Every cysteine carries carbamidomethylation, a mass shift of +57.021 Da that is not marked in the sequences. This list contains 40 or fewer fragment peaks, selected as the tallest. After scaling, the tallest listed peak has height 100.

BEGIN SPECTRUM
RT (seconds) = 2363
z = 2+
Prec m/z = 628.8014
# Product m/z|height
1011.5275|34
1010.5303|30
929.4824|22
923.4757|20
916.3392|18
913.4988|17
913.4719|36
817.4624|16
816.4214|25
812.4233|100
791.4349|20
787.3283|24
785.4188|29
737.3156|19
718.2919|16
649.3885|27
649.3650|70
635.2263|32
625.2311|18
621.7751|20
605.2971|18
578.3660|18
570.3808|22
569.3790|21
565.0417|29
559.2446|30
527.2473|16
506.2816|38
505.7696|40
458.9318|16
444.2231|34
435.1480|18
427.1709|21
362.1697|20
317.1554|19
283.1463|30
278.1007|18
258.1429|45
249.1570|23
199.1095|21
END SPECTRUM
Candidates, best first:
#1 DMPTYFEVVR (prob. 90%)
Modified residues: none
Molecular formula: C57H85N13O17S
Mass error: -2.0 ppm
Matched intensity: 32%
Backbone bonds with an ion: 4 of 9
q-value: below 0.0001
Source protein: Lumazine-bd-2 family protein (CCNA_03069, A0A0H3CBB5)
Protein positions: 48-57
Organism: Caulobacter vibrioides
Residues whose order the peaks leave open: D1-M2, F6-R10
Annotated peaks:
649.3650: y5
812.4233: y6
913.4719: y7
1010.5303: y8
505.7696: y8^2
427.1709: b4-H2O
362.1697: internal PTY
1011.5275: y8 iso1

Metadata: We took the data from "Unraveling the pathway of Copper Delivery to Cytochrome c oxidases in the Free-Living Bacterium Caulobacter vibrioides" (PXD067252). This sample is of Caulobacter vibrioides NA1000 origin. Sample conditions: strain: NA1000; material: whole cells. Enzymatic digestion was performed using trypsin. Measured on timsTOF Pro.